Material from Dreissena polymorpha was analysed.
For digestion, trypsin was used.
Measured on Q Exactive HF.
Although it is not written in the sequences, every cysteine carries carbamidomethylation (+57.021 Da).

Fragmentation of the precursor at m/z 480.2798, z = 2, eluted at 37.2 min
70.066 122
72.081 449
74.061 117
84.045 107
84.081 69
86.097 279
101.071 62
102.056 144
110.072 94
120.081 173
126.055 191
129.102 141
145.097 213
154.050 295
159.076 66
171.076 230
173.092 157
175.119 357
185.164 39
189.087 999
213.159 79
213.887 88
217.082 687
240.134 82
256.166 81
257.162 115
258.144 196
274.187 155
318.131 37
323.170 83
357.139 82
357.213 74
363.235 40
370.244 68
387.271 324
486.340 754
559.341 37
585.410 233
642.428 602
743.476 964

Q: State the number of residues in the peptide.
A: Its length is 9 residues.

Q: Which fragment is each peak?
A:
y1 +R: 175.119
y2 +V: 274.187
y3 +I: 387.271
y4 +V: 486.340
y5 +V: 585.410
y6 +G: 642.428
y7 +T: 743.476
b2 +SE: 217.082
b3 +T: 318.131
y2-17: 257.162
y3-17: 370.244
y7-18^2+: 363.235
b4-18: 357.139
a2: 189.087
internal-TG: 159.076
internal-VI-28: 185.164
internal-VI: 213.159
internal-TGV-18: 240.134
internal-GVV: 256.166
internal-TGV: 258.144
internal-TGVV: 357.213
immonium V: 72.081
immonium T: 74.061
immonium E-18: 84.045
immonium L/I: 86.097
immonium E: 102.056

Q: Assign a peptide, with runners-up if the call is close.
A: SETGVVIVR
Reliability: high

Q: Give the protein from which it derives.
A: Uncharacterized protein (DPMN_031324, A0A9D4RH80), residues 483 to 491.

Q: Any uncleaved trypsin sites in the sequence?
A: Missed sites: 0.

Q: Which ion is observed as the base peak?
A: You are looking at a2 at m/z 189.087, which corresponds to the first 2 residues (SE), charge 1+, minus CO.

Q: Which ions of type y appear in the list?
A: y1, y2, y3, y4, y5, y6 and y7.